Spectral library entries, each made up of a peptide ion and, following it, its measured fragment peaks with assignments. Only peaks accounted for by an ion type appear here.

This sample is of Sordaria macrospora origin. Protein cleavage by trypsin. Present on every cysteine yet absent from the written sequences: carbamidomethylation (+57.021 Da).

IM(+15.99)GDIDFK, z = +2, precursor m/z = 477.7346
84.081, 6 "Imm-K-NH3";
86.097, 100 "Imm-L/I";
120.081, 21 "Imm-F";
129.102, 13 "y1-H2O+";
130.086, 4 "y1-NH3+";
147.113, 12 "y1+";
197.129, 7 "b2-CH4SO+";
205.064, 2 "internal M(+15.99)G";
229.120, 2 "internal DI";
261.127, 6 "b2+";
276.170, 4 "y2-H2O+";
277.154, 1 "y2-NH3+";
294.181, 35 "y2+";
320.089, 4 "internal M(+15.99)GD";
369.177, 1 "b4-CH4SO+";
389.193, 2 "y7-CH4SO++";
401.166, 3 "internal GDID";
409.207, 7 "y3+";
421.190, 1 "y7++";
433.174, 4 "b4+";
445.735, 3 "prec-CH4SO++";
522.294, 7 "y4+";
597.287, 4 "b6-CH4SO+";
777.375, 8 "y7-CH4SO+";
841.376, 11 "y7+"
Confidence: 99%

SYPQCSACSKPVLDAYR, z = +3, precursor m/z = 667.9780
169.134, 7 "internal PV-CO";
175.120, 7 "y1+";
197.129, 3 "internal PV";
216.134, 8 "internal SK";
223.108, 69 "a2+";
226.119, 22 "internal PQ";
251.104, 3 "b2+";
386.151, 8 "internal PQC";
409.221, 21 "y3+";
524.247, 7 "y4+";
584.614, 5 "y15+++";
637.330, 20 "y5+";
704.251, 3 "internal PQCSAC";
736.396, 3 "y6+";
763.859, 10 "y13++";
819.386, 7 "y14-NH3++";
827.877, 4 "y14++";
833.453, 100 "y7+";
876.414, 13 "y15++";
961.557, 4 "y8+";
1048.583, 15 "y9+";
1208.601, 7 "y10+";
1366.695, 4 "y12+"
Confidence: 99%

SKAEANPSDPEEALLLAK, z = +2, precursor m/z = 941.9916
130.085, 6 "y1-NH3+";
147.113, 13 "y1+";
201.087, 9 "internal AE";
216.134, 18 "b2+";
218.150, 24 "y2+";
269.161, 12 "b3-H2O+";
272.124, 8 "internal AEA";
287.172, 9 "b3+";
331.234, 20 "y3+";
386.169, 6 "internal AEAN";
398.205, 6 "b4-H2O+";
416.213, 18 "b4+";
444.319, 18 "y4+";
469.240, 8 "b5-H2O+";
487.250, 32 "b5+";
540.264, 10 "internal PEEAL";
584.266, 36 "b6-NH3+";
601.293, 31 "b6+";
628.442, 5 "y6+";
653.352, 10 "internal PEEALL";
768.369, 7 "b15-NH3++";
900.406, 42 "b9+";
983.575, 78 "y9+";
1098.605, 10 "y10+";
1185.642, 10 "y11+";
1282.682, 100 "y12+";
1309.558, 14 "b13-NH3+";
1326.588, 21 "b13+";
1396.728, 12 "y13+";
1467.775, 5 "y14+";
1552.738, 5 "b15+"
Confidence: 99%

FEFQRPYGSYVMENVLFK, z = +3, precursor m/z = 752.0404
249.123, 89 "a2+";
261.090, 7 "internal ME";
277.118, 58 "b2+";
294.181, 45 "y2+";
375.132, 12 "internal MEN";
407.266, 28 "y3+";
432.235, 5 "internal FQR";
474.201, 13 "internal VMEN";
620.374, 23 "y5+";
708.341, 17 "b5+";
749.418, 48 "y6+";
880.460, 100 "y7+";
979.523, 48 "y8+";
989.493, 6 "y16++";
1025.473, 5 "b8+";
1054.514, 11 "b17++";
1094.511, 17 "b9-H2O+";
1112.518, 34 "b9+";
1275.571, 38 "b10+";
1374.637, 7 "b11+"
Confidence: 99%

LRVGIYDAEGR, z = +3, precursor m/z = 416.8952
88.040, 4 "Imm-D";
102.055, 3 "Imm-E";
112.087, 3 "Imm-R-NH3";
136.076, 100 "Imm-Y";
143.118, 13 "internal GI-CO";
159.077, 5 "internal DA-CO";
171.113, 5 "internal GI";
173.092, 3 "internal AE-CO";
175.119, 15 "y1+";
187.072, 4 "internal DA";
201.087, 3 "internal AE";
215.114, 5 "y2-NH3+";
232.141, 42 "y2+";
251.103, 4 "internal YD-CO";
253.166, 10 "b2-NH3+";
270.193, 7 "b2+";
279.098, 12 "internal YD";
343.170, 6 "y3-H2O+";
361.183, 29 "y3+";
398.287, 3 "a4+";
426.282, 35 "b4+";
432.220, 56 "y4+";
511.372, 64 "a5+";
529.237, 8 "y5-H2O+";
530.224, 4 "y5-NH3+";
539.366, 85 "b5+";
547.247, 68 "y5+";
674.437, 8 "a6+";
692.296, 4 "y6-H2O+";
702.435, 11 "b6+";
710.312, 16 "y6+";
817.460, 21 "b7+"
Confidence: 99%